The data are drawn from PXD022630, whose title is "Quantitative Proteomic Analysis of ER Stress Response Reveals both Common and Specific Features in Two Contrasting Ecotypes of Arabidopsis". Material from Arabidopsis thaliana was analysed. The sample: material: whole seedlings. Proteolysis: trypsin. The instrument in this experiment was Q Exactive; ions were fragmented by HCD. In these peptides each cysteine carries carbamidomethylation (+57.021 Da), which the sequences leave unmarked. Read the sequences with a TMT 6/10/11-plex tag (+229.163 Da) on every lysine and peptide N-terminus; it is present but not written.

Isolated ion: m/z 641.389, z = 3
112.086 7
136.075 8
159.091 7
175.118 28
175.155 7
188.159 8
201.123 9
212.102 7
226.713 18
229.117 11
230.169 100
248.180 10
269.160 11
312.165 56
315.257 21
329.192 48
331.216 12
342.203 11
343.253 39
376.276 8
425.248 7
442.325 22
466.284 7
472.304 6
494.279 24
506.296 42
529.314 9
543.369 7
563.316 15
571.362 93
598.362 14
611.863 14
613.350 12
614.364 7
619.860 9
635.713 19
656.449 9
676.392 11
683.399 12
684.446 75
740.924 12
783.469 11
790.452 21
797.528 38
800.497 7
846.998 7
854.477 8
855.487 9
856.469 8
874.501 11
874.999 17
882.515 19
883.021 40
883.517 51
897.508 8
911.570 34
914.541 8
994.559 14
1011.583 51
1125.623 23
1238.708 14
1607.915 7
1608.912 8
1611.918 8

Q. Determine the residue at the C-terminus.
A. Residue: arginine (R).

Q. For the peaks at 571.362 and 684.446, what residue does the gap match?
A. A gap of 113.084 fits leucine or isoleucine (L/I), residue mass 113.084.

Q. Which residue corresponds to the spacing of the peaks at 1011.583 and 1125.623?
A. The gap is 114.040, which matches asparagine (N), residue mass 114.043.

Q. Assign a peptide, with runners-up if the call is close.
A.
1. LVEILNPNNKPGR: firm, 99%

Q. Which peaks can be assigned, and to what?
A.
112.086,imm R-NH3
175.118,y_1
201.123,VE-CO internal
212.102,NP internal
229.117,VE internal
230.169,tag ion
312.165,y_3-NH3
315.257,a_1
329.192,y_3
342.203,VEI internal
343.253,b_1
442.325,b_2
472.304,NK internal
494.279,y_11+++
506.296,y_7++
543.369,a_3
563.316,y_8++
571.362,b_3
619.860,y_9++
635.713,parent-NH3+++
656.449,a_4
683.399,PNNK internal
684.446,b_4
740.924,y_11++
783.469,y_5-NH3
790.452,y_12++
797.528,b_5
800.497,y_5
897.508,y_6-NH3
911.570,b_6
914.541,y_6
994.559,y_7-NH3
1011.583,y_7
1125.623,y_8
1238.708,y_9